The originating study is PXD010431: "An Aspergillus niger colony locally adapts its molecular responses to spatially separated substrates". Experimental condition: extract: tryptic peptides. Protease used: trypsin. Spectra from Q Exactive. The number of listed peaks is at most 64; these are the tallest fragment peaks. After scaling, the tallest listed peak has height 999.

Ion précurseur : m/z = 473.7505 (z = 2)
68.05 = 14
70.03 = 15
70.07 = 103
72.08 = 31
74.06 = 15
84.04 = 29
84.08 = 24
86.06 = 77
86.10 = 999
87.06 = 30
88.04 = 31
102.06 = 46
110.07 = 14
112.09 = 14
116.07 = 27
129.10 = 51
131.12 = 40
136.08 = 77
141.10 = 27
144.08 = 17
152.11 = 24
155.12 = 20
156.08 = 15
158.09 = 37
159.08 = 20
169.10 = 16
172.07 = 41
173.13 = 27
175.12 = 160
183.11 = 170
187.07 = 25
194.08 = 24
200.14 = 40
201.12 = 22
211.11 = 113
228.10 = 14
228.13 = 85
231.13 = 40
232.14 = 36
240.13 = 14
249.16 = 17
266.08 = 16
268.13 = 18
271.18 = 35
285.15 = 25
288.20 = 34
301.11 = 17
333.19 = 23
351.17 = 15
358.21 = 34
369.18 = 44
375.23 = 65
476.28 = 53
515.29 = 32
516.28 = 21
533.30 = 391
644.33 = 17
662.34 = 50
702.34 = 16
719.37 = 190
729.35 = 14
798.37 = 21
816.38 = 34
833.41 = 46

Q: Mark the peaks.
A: y1 +R 175.12, y2 +L 288.20, y3 +S 375.23, y4 +T 476.28, y5 +G 533.30, y6 +E 662.34, y7 +G 719.37, y8 +N 833.41, b2 +LN 228.13, b3 +G 285.15, y1-NH3 158.09, y2-NH3 271.18, y3-NH3 358.21, y5-H2O 515.29, y5-NH3 516.28, y6-H2O 644.33, y7-NH3 702.34, y8-NH3 816.38, b2-NH3 211.11, b3-NH3 268.13, a2 200.14, NG-CO internal 144.08, GT internal 159.08, NG internal 172.07, SL-CO internal 173.13, SL-H2O internal 183.11, GE internal 187.07, SL internal 201.12, NGE internal 301.11, Imm-T 74.06, Imm-E-H2O 84.04, Imm-L/I 86.10, Imm-N 87.06, Imm-E 102.06, Imm-R-NH3 112.09

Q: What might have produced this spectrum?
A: LNGEGTSLR (99%)

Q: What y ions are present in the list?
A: y1, y2, y3, y4, y5, y6, y7 and y8.

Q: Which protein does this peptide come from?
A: Alpha-L-arabinofuranosidase B (abfB, P42255), residues 444 to 452 (not unique: other genes encoding it, 3).